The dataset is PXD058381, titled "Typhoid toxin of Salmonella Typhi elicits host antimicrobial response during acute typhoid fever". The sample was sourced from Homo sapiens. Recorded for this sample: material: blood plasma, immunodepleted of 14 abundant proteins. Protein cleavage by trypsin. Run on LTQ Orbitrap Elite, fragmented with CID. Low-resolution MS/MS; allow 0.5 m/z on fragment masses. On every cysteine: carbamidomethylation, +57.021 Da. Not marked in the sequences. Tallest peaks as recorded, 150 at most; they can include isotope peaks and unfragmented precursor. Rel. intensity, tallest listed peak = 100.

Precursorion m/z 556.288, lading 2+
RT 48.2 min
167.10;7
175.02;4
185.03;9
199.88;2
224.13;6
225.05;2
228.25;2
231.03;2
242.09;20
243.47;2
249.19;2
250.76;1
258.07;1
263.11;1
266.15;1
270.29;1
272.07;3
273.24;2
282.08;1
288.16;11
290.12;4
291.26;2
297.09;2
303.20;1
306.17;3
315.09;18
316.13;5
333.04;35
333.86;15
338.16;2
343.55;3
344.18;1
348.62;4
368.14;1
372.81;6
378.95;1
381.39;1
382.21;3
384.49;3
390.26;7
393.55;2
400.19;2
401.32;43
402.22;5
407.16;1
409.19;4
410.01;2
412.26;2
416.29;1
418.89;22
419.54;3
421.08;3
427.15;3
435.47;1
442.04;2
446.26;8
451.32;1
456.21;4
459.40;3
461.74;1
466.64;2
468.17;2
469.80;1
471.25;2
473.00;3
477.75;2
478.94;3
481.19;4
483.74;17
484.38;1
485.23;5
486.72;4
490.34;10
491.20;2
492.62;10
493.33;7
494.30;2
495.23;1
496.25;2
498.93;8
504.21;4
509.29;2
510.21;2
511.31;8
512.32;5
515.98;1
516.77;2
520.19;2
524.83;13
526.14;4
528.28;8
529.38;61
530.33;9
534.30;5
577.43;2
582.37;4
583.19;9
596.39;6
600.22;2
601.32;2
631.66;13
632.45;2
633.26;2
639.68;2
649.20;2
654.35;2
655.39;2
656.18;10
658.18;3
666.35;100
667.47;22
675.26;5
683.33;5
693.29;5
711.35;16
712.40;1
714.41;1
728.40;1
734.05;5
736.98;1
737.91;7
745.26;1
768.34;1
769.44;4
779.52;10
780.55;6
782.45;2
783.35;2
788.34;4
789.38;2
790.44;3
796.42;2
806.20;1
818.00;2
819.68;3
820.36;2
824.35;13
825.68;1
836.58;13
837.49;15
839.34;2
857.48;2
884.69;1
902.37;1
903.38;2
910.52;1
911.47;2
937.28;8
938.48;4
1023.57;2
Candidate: (fo)-SCGLHQLLR
How sure: 90%
Mods: formylation on the N-terminus; Calculated mass: 1110.5604 Da; Cleavages seen: 7 of 8; Neutral mass: 1110.561 Da
Peak identities:
288.16: y2
315.09: b3-18
333.04: b3
401.32: y3
402.22: y3 iso1
418.89: y7(2+)
446.26: b4
498.93: y8(2+)
511.31: y4-18
529.38: y4
530.33: y4 iso1
583.19: b5
666.35: y5
667.47: y5 iso1
683.33: a6
693.29: b6-18
711.35: b6
712.40: b6 iso1
779.52: y6
780.55: y6 iso1
796.42: a7
824.35: b7
836.58: y7